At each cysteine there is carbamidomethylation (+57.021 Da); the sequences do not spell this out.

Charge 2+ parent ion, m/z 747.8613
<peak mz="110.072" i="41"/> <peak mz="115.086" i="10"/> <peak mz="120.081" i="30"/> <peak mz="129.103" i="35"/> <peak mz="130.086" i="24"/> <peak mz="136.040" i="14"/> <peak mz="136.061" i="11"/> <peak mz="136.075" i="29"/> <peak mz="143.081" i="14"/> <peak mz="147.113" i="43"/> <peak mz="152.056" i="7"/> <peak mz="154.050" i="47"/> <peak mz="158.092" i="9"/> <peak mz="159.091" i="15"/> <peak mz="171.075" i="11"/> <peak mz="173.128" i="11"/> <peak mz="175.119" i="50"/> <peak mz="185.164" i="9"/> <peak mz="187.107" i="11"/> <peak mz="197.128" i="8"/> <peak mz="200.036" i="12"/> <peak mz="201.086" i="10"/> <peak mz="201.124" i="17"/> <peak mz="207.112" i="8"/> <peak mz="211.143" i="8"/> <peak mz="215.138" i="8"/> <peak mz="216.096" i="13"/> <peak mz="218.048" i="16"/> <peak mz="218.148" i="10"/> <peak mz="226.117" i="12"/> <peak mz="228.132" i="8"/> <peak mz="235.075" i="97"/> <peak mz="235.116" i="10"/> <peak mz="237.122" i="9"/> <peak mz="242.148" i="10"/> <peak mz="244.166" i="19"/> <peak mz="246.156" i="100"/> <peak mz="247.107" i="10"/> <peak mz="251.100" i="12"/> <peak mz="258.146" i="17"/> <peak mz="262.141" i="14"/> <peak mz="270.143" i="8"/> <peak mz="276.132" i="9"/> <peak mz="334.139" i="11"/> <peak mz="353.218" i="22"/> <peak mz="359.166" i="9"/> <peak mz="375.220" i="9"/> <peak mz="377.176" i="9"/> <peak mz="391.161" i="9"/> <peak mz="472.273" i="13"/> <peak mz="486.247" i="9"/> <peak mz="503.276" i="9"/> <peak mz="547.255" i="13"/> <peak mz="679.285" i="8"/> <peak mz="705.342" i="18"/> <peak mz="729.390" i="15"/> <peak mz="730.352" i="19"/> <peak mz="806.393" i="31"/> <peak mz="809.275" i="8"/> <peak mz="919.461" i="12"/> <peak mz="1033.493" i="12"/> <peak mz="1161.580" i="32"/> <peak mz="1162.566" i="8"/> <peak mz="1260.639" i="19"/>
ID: SM(ox)VGANITSDQLDK
Match confidence: 99%
Runners-up: nothing close
Mods: oxidation on M2
Monoisotopic mass: 1493.7032 Da
Precursor mass error: +3.3 ppm
Explained intensity: 34%
Backbone bonds with an ion: 10 of 13
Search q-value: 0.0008
Cleavage: one end was not made by the enzyme
Ions assigned:
235.075 → b2
147.113 → y1
129.103 → y1-H2O
1161.580 → y11
806.393 → y7
130.086 → y1-NH3
1260.639 → y12
705.342 → y6
262.141 → y2
919.461 → y8
334.139 → b3
171.075 → b2-CH4SO
486.247 → y4-NH3
391.161 → b4
503.276 → y4
375.220 → y3
270.143 → b3-CH4SO
228.132 → int VGA

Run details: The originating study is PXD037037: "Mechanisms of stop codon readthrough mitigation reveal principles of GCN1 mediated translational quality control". Species in the dataset: Caenorhabditis elegans and Homo sapiens. The proteins had been digested by trypsin. Note that the data were acquired on Q Exactive HF with HCD fragmentation.